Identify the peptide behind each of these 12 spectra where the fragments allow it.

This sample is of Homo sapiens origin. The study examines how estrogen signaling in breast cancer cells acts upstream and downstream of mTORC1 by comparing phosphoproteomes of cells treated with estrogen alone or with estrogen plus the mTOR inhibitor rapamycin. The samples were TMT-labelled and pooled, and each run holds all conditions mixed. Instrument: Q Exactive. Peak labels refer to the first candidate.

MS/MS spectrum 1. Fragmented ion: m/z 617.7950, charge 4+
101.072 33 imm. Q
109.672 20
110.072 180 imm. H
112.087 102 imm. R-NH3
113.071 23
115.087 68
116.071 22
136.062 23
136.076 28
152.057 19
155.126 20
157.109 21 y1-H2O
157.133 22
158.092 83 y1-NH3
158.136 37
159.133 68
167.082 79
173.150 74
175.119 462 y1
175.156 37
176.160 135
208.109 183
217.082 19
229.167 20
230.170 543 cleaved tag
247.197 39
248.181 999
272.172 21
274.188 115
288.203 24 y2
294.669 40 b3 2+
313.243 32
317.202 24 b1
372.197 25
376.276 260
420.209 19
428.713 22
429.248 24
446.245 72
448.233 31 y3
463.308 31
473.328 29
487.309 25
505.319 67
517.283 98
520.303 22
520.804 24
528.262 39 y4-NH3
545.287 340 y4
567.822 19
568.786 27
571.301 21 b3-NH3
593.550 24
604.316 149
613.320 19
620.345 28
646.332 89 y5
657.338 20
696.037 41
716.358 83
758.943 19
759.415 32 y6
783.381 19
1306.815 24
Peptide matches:
1. [TMT6plex]-SRDSSHERTES[Phospho]QLTPC[Carbamidomethyl]IR [very low]
2. [TMT6plex]-SRDS[Phospho]SHERTESQLTPC[Carbamidomethyl]IR [very low]
3. [TMT6plex]-SRDSSHERT[Phospho]ESQLTPC[Carbamidomethyl]IR [very low]
4. [TMT6plex]-SRDSS[Phospho]HERTESQLTPC[Carbamidomethyl]IR [very low]
Localization is not certain.

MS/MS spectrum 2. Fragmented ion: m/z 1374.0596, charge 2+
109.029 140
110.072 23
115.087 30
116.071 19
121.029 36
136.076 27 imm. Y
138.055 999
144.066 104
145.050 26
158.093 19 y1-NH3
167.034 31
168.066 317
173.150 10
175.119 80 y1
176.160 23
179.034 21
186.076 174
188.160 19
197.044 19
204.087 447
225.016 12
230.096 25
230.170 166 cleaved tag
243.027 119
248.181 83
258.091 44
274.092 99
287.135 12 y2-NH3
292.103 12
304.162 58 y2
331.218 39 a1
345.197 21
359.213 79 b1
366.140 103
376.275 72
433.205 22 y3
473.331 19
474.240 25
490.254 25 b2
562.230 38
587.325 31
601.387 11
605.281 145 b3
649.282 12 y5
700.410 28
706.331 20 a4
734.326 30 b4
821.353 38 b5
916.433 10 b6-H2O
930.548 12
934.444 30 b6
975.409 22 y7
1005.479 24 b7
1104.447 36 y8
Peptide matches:
1. [TMT6plex]-EMDESLANLS[Phospho]EDEYYSEEER [high]
Intensity explained: 22%; Bonds covered: 13 of 19; Order taken from the database: N8-D12, S16-E17

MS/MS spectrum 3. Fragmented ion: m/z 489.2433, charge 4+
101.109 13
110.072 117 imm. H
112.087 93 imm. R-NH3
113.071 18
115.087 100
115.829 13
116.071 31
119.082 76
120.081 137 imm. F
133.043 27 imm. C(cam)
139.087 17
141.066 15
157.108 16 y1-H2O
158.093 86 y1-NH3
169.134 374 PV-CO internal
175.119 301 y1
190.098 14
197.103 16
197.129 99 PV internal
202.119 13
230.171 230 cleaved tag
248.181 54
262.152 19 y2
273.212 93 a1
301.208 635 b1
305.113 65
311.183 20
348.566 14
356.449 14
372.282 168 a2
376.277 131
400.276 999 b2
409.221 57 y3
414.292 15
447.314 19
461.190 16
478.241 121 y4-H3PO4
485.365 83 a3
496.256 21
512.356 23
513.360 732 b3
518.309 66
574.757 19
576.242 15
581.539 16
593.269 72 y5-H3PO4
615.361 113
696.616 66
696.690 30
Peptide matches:
1. [TMT6plex]-AVLPVTC[Carbamidomethyl]HRDS[Phospho]FSR [fairly high]
2. [TMT6plex]-AVLPVT[Phospho]C[Carbamidomethyl]HRDSFSR [very low]
Localization is not certain.
Intensity explained: 81%; Bonds covered: 6 of 13; Order taken from the database: P4-S11

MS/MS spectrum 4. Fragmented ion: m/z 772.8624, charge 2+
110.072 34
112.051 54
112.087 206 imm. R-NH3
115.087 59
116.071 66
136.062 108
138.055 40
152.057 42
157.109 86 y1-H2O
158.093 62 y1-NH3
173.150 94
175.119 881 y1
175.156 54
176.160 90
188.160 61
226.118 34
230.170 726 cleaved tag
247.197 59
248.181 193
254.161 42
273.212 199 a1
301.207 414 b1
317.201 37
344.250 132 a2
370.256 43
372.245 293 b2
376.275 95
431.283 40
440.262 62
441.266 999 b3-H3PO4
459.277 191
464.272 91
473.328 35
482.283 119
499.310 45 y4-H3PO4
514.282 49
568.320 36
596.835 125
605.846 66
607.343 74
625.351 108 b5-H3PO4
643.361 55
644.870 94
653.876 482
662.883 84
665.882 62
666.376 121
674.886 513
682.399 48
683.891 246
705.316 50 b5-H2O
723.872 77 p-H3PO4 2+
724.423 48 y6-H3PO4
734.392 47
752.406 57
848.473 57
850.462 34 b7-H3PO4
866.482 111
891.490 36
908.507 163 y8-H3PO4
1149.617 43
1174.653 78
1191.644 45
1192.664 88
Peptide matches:
1. [TMT6plex]-AAS[Phospho]PSPQS[Phospho]VRR [medium]
2. [TMT6plex]-AASPS[Phospho]PQS[Phospho]VRR [very low]
Localization is not certain.

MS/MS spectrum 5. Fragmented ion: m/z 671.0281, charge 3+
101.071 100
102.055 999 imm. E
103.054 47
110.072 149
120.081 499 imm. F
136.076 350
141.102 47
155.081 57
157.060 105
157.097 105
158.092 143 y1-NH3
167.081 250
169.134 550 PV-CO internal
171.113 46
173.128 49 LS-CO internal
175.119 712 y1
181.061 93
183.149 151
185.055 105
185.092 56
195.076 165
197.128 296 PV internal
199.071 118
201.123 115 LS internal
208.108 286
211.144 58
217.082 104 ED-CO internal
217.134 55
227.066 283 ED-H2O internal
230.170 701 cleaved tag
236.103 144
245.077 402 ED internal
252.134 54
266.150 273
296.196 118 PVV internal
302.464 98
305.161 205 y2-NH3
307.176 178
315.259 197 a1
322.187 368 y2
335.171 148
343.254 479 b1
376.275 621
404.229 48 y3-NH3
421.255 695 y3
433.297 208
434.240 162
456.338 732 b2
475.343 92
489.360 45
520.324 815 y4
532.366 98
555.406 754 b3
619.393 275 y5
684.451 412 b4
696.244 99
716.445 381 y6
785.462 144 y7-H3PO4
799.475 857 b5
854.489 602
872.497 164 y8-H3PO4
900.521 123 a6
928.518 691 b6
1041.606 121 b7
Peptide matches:
1. [TMT6plex]-ILVEDELSS[Phospho]PVVVFR [fairly high]
Intensity explained: 71%; Bonds covered: 13 of 14; Order taken from the database: S8-S9

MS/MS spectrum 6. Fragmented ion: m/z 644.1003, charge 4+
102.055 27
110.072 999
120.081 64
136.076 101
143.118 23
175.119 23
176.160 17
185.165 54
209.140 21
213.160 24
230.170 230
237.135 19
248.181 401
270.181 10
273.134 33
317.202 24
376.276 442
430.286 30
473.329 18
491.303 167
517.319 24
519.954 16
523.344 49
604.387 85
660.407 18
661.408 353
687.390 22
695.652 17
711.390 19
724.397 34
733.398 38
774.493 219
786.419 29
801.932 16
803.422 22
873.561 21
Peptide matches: no peptide assigned

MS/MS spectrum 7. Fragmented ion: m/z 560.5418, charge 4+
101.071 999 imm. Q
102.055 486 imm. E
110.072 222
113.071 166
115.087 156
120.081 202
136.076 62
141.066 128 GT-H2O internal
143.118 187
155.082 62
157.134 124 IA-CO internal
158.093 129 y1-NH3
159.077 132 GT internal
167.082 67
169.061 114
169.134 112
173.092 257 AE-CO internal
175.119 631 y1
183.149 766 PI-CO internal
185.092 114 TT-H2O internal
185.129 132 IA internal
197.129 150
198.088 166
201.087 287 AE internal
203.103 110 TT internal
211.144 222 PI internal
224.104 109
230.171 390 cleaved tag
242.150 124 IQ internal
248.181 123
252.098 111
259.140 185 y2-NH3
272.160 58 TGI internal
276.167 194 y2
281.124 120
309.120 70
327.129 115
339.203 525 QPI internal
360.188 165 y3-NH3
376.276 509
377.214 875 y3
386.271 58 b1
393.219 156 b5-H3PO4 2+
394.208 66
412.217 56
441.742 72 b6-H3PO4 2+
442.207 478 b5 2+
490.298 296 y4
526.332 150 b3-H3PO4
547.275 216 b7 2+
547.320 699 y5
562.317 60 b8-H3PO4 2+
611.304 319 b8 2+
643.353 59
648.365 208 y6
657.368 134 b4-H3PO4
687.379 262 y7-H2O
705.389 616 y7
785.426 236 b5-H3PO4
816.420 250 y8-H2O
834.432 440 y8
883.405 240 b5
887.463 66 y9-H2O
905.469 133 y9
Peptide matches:
1. [TMT6plex]-RAS[Phospho]MQPIQIAEGTGITTR [high]
Intensity explained: 80%; Bonds covered: 13 of 17; Order taken from the database: A2-Q5, P6-I7

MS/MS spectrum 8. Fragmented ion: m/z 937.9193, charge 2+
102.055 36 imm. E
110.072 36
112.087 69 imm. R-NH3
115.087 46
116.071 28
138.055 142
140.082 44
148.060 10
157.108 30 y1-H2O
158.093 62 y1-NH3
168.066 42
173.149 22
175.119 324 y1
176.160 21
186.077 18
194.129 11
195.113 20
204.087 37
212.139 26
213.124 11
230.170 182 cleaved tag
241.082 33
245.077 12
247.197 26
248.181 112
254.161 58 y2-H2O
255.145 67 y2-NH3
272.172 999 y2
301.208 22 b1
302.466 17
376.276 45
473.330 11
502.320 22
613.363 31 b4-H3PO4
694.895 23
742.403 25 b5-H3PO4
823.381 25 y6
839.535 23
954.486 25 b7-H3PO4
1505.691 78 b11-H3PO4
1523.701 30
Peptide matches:
1. [TMT6plex]-ASRS[Phospho]EPDLYC[Carbamidomethyl]DPR [low]
2. [TMT6plex]-AS[Phospho]RSEPDLYC[Carbamidomethyl]DPR [low]
Localization is not certain.

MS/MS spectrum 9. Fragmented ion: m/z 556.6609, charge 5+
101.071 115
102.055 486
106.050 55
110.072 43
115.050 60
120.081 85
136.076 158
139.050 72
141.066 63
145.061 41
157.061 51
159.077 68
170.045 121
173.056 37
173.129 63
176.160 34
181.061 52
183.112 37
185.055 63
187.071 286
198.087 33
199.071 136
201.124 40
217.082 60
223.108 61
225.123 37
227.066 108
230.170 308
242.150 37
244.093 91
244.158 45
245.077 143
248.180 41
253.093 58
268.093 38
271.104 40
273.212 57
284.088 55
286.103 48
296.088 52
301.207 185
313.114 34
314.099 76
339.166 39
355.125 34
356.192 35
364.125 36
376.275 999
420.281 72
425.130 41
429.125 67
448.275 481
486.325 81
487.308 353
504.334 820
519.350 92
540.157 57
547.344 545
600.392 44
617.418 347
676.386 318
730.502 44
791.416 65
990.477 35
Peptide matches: no confident match

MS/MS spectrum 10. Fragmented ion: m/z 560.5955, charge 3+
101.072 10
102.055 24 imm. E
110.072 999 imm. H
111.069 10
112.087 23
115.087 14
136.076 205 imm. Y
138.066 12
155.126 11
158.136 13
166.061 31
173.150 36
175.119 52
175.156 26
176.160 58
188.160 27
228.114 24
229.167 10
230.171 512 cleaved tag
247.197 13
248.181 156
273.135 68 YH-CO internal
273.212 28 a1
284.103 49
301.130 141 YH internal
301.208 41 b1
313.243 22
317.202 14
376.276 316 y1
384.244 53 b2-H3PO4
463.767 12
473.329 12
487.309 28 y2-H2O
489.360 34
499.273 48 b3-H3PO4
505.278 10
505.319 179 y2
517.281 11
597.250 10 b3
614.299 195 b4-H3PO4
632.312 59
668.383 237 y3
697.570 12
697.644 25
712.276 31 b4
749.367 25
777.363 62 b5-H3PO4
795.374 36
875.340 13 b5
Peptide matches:
1. [TMT6plex]-AT[Phospho]DDYHYEK[TMT6plex] [high]
Intensity explained: 79%; Bonds covered: 7 of 8; Order taken from the database: T2-D3

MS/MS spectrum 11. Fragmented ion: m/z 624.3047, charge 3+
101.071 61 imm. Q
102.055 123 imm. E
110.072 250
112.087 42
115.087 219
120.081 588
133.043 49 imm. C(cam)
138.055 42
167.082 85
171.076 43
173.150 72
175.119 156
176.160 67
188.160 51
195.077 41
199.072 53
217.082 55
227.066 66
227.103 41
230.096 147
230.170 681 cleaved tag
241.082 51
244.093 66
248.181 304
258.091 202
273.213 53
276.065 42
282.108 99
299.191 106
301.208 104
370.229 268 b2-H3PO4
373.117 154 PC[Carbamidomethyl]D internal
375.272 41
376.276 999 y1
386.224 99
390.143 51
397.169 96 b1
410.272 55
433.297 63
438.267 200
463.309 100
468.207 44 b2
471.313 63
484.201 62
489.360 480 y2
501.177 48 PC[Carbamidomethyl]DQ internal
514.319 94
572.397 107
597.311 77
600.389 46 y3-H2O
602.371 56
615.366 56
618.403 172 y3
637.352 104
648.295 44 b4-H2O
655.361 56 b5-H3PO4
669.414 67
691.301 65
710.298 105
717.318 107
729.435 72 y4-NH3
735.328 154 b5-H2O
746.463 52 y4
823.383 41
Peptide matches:
1. [TMT6plex]-S[Phospho]APTSPC[Carbamidomethyl]DQEIK[TMT6plex] [high]
Intensity explained: 44%; Bonds covered: 6 of 11; Order taken from the database: P3-D8

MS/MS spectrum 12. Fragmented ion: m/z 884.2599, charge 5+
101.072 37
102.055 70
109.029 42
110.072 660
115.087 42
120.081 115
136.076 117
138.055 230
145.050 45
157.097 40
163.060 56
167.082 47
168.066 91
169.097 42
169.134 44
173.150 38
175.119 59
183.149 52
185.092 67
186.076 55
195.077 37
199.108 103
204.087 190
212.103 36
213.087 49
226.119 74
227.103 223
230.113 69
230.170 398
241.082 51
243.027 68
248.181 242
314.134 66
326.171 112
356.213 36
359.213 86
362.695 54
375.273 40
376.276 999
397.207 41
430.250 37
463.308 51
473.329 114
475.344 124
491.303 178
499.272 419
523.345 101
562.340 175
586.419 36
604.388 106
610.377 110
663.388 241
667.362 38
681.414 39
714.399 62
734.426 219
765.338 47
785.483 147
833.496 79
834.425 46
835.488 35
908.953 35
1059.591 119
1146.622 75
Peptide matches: unassigned